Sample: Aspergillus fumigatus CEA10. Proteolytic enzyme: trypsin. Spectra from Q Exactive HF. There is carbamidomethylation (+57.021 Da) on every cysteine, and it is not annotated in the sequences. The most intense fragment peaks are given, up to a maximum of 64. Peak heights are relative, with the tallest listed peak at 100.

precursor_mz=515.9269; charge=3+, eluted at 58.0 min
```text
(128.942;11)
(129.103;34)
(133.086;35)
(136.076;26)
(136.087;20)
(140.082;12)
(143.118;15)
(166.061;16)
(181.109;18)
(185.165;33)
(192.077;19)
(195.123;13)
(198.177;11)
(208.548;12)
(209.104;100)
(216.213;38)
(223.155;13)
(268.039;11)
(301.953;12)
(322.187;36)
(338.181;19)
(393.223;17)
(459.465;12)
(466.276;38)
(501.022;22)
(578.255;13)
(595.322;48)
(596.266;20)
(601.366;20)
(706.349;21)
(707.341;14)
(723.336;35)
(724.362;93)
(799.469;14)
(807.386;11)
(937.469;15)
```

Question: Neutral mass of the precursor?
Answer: 1544.759 Da, which is the difference m/z − 1.00728 multiplied by 3.

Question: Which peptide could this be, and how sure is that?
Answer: AHLASEGGVEEYRK (99%)

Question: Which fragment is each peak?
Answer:
209.104: b2
724.362: y5
595.322: y4
466.276: y3
322.187: b3
723.336: b8
129.103: y1-H2O
136.076: Imm-Y
706.349: y5-H2O
181.109: a2
393.223: b4
937.469: y8
707.341: y5-NH3
578.255: int(EEYR)

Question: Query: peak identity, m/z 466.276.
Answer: The signal at m/z 466.276 corresponds to y3, namely the last 3 residues (YRK), charge 1+.

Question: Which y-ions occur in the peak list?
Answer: y3, y4, y5 and y8.